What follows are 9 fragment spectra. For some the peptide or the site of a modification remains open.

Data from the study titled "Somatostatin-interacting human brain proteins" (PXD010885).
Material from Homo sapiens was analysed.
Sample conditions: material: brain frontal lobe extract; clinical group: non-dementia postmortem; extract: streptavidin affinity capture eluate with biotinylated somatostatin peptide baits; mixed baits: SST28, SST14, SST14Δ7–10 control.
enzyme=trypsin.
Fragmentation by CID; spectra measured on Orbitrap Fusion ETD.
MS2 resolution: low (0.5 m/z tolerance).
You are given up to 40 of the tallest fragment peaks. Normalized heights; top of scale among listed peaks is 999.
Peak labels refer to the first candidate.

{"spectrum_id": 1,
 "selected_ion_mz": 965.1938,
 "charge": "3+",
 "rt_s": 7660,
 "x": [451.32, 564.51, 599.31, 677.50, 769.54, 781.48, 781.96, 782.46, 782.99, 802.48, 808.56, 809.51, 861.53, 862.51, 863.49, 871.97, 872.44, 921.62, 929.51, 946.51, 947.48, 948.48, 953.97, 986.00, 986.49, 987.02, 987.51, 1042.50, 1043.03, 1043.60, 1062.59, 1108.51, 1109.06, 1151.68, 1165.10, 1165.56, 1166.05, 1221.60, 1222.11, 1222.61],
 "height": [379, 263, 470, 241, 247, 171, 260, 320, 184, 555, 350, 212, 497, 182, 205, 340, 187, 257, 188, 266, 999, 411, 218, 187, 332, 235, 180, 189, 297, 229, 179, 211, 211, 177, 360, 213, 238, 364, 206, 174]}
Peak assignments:
y1 +K[iTRAQ8plex]	451.32
y3 +LI	677.50
y4 +M	808.56
y5 +I	921.62
y7 +N[Deamidated]D	1151.68
b4	769.54
b13++	871.97
b14++ +N[Deamidated]	929.51
b15++ +D	987.02
b16++ +I	1043.60
b17++ +M	1109.06
b18++ +L	1165.56
b19++ +I	1222.11
y2 or b7++	564.51
y4 isotope	809.51
Candidate: [iTRAQ8plex]-IITHPNFN[Deamidated]GNTLDN[Deamidated]DIMLIK[iTRAQ8plex], less likely; else [iTRAQ8plex]-IITHPN[Deamidated]FNGNTLDNDIMLIK[iTRAQ8plex] at M+1, less likely; else [iTRAQ8plex]-IITHPNFNGNTLDN[Deamidated]DIMLIK[iTRAQ8plex] at M+1, less likely; else [iTRAQ8plex]-IITHPNFNGN[Deamidated]TLDN[Deamidated]DIMLIK[iTRAQ8plex], less likely

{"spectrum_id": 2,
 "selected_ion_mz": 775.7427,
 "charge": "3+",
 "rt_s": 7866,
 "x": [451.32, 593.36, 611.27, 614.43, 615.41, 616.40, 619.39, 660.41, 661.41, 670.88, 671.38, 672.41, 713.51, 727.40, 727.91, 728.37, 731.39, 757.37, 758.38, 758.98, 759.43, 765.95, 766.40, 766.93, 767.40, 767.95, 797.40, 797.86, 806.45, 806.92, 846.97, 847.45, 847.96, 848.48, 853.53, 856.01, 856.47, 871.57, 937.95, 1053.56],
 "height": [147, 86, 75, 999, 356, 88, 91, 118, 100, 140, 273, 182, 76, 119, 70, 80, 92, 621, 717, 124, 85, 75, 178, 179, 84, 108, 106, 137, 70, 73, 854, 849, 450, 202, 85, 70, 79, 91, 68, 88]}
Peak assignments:
y1 +K[iTRAQ8plex]	451.32
y2 +Y	614.43
y3 +V	713.51
y5 +GT	871.57
y10++	731.39
b4	619.39
b10++	671.38
b11++ +L	727.91
b13++ +GT	806.92
b14++ +V	856.47
y5-H2O	853.53
b6-H2O or b14-H2O++	847.45
y2 isotope	615.41
Candidate: [iTRAQ8plex]-EAGGN[Deamidated]MSIQ[Deamidated]FLGTVYK[iTRAQ8plex], about even; else [iTRAQ8plex]-EAGGN[Deamidated]MSIQFLGTVYK[iTRAQ8plex] at M+1, less likely

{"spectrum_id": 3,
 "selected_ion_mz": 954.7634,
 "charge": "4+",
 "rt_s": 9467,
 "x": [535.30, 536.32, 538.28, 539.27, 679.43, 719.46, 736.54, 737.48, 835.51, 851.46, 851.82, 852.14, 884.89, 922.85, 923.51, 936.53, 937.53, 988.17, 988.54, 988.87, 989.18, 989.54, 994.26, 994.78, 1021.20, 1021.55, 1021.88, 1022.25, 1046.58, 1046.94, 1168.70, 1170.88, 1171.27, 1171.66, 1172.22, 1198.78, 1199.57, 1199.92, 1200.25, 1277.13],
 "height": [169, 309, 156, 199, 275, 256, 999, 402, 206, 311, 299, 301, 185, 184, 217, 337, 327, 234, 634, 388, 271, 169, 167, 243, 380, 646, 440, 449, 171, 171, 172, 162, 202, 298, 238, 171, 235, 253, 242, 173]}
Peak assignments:
y3 +NNK[iTRAQ8plex]	679.43
y4 +G	736.54
y5 +V	835.51
y6 +T	936.53
b16++	1277.13
y4-NH3	719.46
y4 isotope	737.48
Candidate: [iTRAQ8plex]-NYSPYYNTIDDLK[iTRAQ8plex]DQIVDLTVGNNK[iTRAQ8plex] at M+1, less likely; else [iTRAQ8plex]-N[Deamidated]YSPYYNTIDDLK[iTRAQ8plex]DQIVDLTVGNNK[iTRAQ8plex], less likely; else [iTRAQ8plex]-NYSPYYNTIDDLK[iTRAQ8plex]DQ[Deamidated]IVDLTVGNNK[iTRAQ8plex], less likely; else [iTRAQ8plex]-NYSPYYN[Deamidated]TIDDLK[iTRAQ8plex]DQIVDLTVGNNK[iTRAQ8plex], less likely

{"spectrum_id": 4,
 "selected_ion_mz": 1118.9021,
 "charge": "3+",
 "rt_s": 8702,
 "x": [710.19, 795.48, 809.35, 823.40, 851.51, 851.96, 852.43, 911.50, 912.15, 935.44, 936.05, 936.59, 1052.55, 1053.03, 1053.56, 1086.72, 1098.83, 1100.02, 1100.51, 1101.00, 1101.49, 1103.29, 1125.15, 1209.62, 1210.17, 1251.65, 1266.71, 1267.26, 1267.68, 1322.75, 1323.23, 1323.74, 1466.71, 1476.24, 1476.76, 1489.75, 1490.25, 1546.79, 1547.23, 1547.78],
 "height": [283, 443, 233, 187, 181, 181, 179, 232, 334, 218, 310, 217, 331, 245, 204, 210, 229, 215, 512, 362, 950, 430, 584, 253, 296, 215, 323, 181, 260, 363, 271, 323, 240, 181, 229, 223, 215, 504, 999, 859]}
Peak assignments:
y6	710.19
y7 +L	823.40
y13	1466.71
b4	795.48
b12++	851.51
b16++	1052.55
b17++ +T	1103.29
b19++ +NV	1209.62
b21++ +IL	1322.75
b24++ +SMD	1489.75
b25++ +N[Deamidated]	1547.23
b14-H2O++	935.44
Candidate: [iTRAQ8plex]-VLYDAEISQIHQSVTDTNVILSMDN[Deamidated]SR at M+1, more likely than not; else [iTRAQ8plex]-VLYDAEISQIHQ[Deamidated]SVTDTNVILSMDN[Deamidated]SR, less likely; else [iTRAQ8plex]-VLYDAEISQIHQSVTDTN[Deamidated]VILSMDN[Deamidated]SR, less likely

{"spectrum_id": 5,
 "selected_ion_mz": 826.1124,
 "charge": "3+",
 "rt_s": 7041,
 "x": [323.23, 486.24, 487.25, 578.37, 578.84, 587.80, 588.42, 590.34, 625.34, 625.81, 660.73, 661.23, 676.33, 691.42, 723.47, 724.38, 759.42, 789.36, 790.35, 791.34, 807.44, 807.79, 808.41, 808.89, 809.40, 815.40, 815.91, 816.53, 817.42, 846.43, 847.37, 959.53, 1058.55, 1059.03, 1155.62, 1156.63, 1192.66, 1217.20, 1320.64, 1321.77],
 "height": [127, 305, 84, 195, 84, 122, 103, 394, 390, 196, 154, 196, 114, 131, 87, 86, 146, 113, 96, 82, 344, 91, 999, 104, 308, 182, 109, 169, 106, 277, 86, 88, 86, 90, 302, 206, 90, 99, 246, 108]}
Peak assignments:
y7	676.33
y8 +L	789.36
y9 +G	846.43
y10 +I	959.53
y11 +V	1058.55
y12 +P	1155.62
y12++	578.37
b4	808.41
b8	1192.66
b9++ +G	625.34
b10 +A	1320.64
b13++ +PVI	815.40
b18++	1059.03
y9 isotope	847.37
y12 isotope	1156.63
b10 isotope	1321.77
Candidate: [iTRAQ8plex]-IM[Oxidation]DQAITVGAPVIGLNDSGGAR at M+1, highly likely
Explained intensity: 49%
Order not shown by the fragments: I1-Q4, A5-V8, N16-S18, G19-R22

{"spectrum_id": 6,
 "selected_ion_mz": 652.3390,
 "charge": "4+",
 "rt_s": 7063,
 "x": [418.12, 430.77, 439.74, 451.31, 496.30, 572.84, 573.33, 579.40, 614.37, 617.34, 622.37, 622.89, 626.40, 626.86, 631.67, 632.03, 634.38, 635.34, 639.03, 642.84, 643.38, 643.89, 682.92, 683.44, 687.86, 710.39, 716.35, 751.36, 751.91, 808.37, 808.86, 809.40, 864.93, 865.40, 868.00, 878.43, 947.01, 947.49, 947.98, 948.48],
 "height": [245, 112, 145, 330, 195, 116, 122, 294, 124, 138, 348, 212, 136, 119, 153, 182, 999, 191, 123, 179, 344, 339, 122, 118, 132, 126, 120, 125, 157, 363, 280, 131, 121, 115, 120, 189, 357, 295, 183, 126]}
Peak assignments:
y1 +K[iTRAQ8plex]	451.31
y2 +Y	614.37
y10++	751.36
y11++ +D	808.37
y12++ +I	864.93
b5	878.43
y3-H2O	683.44
Candidate: [iTRAQ8plex]-ELTTEIDN[Deamidated]NIEQISSYK[iTRAQ8plex], less likely; else [iTRAQ8plex]-ELTTEIDNN[Deamidated]IEQISSYK[iTRAQ8plex], less likely; else [iTRAQ8plex]-ELTTEIDNNIEQ[Deamidated]ISSYK[iTRAQ8plex], less likely

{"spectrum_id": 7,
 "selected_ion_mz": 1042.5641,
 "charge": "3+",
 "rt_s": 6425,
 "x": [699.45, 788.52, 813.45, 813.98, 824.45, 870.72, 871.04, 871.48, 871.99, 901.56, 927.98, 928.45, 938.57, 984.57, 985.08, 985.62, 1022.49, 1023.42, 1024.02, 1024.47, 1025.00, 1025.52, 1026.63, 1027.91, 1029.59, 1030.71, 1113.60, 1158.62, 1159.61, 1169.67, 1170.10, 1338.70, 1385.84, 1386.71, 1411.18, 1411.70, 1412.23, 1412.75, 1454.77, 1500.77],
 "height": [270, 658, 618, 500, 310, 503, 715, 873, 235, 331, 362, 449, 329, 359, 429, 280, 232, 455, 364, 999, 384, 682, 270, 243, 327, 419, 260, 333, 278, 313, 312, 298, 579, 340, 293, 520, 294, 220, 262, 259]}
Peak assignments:
y4	788.52
y5 +I	901.56
y6 +Q	1029.59
y7 +E	1158.62
y9 +NI	1385.84
y10 +N[Deamidated]	1500.77
y15++	1030.71
b2 +[iTRAQ8plex]-SK[iTRAQ8plex]	824.45
b7++	699.45
b9++ +ID	813.45
b10++ +N[Deamidated]	871.04
b11++ +N	928.45
b12++ +I	984.57
b15++ +EQI	1169.67
y7 isotope	1159.61
y9 isotope	1386.71
Candidate: [iTRAQ8plex]-SK[iTRAQ8plex]ELTTEIDN[Deamidated]NIEQISSYK[iTRAQ8plex], about even; else [iTRAQ8plex]-SK[iTRAQ8plex]ELTTEIDNN[Deamidated]IEQISSYK[iTRAQ8plex], less likely

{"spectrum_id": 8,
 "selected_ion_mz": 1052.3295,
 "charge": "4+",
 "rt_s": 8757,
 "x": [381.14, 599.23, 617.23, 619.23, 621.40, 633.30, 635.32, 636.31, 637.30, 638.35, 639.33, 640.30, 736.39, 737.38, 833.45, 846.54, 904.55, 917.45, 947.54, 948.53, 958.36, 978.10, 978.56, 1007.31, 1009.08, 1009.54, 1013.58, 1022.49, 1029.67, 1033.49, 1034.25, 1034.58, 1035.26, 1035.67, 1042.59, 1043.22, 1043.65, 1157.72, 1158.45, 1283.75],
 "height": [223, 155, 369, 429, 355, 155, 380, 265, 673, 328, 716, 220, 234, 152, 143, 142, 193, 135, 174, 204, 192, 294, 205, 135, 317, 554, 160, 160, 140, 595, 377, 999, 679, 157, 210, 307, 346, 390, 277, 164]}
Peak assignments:
y4	736.39
b7	958.36
b15++	904.55
b16++ +F	978.10
b17++ +E	1042.59
y9++ or a4	635.32
y13++ or a6	833.45
Candidate: [iTRAQ8plex]-GITSVVPSHQATVLLFEPSNGTLLAVM[Oxidation]DGN[Deamidated]VITAK[iTRAQ8plex] at M+1, less likely; else [iTRAQ8plex]-GITSVVPSHQATVLLFEPSN[Deamidated]GTLLAVM[Oxidation]DGN[Deamidated]VITAK[iTRAQ8plex], less likely; else [iTRAQ8plex]-GITSVVPSHQATVLLFEPSN[Deamidated]GTLLAVM[Oxidation]DGNVITAK[iTRAQ8plex] at M+1, less likely

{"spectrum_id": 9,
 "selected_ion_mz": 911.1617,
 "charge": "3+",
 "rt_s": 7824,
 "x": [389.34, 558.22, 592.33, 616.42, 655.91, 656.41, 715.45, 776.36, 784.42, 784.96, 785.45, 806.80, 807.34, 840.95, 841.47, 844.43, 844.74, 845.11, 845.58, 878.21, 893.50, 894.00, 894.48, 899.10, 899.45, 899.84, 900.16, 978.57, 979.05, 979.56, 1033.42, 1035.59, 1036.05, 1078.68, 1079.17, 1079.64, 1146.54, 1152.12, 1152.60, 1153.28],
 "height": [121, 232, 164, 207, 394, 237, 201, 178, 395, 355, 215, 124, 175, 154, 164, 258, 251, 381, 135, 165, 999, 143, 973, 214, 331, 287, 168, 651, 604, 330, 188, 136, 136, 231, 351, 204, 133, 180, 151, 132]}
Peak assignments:
y3 +LTR	389.34
y5 +NI	616.42
y6 +V	715.45
y8++ +YK[iTRAQ8plex]	655.91
y11++ +GTV	784.42
y12++ +L	841.47
y14++ +QF	978.57
y15++ +I	1035.59
y16++ +S	1078.68
y17++ +M[Oxidation]	1152.12
y18+++ +N	806.80
y20+++ +GG	844.74
b8	776.36
b6-H2O	558.22
b10-H2O	1033.42
b11-H2O	1146.54
Candidate: EAGGNM[Oxidation]SIQFLGTVYK[iTRAQ8plex]VNILTR, highly likely
Precursor mass error: -1.8 ppm
Explained intensity: 34%
Order not shown by the fragments: E1-A2, Q9-F10, G12-V14, Y15-K16, N18-I19, L20-R22